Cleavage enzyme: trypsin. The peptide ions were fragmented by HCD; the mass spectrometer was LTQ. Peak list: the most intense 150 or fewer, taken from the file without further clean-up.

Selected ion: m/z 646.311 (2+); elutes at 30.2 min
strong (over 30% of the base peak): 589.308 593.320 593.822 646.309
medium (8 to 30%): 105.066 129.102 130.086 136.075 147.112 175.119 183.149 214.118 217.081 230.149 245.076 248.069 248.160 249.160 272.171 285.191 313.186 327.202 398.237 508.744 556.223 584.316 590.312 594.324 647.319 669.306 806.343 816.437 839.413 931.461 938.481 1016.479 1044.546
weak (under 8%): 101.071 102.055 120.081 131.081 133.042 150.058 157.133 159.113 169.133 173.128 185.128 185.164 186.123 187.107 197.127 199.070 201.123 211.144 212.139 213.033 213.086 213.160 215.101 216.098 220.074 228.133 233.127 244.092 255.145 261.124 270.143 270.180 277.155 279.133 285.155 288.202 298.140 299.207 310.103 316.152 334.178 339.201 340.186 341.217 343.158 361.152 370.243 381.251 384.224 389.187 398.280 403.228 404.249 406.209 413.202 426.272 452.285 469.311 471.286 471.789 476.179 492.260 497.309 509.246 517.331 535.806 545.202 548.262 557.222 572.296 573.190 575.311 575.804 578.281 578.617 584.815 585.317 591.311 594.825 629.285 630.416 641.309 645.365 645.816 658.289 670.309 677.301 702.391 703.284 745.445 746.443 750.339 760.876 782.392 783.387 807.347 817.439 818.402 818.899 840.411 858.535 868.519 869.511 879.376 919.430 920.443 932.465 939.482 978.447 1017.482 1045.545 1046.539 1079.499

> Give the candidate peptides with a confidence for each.
1. SC(+57.02)LDNLPGYPR | 0.99

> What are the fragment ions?
- 133.042: imm. C(cam)
- 136.075: imm. Y
- 175.119: y1
- 220.074: a2
- 248.069: b2
- 255.145: y2-NH3
- 272.171: y2
- 361.152: b3
- 476.179: b4
- 492.260: y4
- 589.308: y5
- 590.312: y5 M+1
- 591.311: y5 M+2
- 646.309: p++
- 702.391: y6
- 816.437: y7
- 817.439: y7 M+1
- 931.461: y8
- 932.465: y8 M+1
- 1044.546: y9
- 1045.545: y9 M+1